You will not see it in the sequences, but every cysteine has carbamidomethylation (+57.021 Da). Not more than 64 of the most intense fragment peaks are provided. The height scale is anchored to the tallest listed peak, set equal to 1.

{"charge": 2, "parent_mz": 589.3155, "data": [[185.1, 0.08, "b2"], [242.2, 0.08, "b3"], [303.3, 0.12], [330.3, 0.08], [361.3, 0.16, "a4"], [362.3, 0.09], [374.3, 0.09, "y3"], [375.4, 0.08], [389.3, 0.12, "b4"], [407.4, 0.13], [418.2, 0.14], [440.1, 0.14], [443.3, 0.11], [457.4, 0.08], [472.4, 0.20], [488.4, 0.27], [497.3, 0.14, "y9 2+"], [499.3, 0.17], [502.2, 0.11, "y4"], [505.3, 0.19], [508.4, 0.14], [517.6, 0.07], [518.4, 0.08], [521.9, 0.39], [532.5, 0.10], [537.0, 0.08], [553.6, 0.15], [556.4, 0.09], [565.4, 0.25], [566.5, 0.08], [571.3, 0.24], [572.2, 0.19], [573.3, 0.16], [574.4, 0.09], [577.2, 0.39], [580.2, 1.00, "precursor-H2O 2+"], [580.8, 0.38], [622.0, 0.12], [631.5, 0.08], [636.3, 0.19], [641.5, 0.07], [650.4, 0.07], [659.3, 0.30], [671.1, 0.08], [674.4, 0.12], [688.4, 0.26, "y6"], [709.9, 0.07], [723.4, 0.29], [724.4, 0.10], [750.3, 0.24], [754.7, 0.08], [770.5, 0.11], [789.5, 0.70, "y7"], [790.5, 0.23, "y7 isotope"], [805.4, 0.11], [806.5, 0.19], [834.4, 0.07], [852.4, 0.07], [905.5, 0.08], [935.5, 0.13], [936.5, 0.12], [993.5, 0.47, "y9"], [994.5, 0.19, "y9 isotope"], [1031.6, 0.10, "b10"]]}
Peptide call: ALGFTDAQNIK (99%)
Formula: C52H84N14O17
Calculated mass: 1176.6139 Da
Mass error: +2.2 ppm
Intensity explained: 34%
Backbone bonds with an ion: 7 of 10
Measured neutral mass: 1176.616 Da
Stretches of unproven order: A1-L2, D6-A7, N9-I10

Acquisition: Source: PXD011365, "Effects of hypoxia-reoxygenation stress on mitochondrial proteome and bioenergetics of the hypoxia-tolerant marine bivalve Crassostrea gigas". Source species: Magallana gigas. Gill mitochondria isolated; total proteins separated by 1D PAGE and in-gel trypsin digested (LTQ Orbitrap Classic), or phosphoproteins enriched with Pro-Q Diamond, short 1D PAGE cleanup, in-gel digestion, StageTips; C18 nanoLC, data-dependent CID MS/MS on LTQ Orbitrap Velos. The digest was prepared with trypsin. Fragment masses are of low resolution, good to about 0.5 m/z.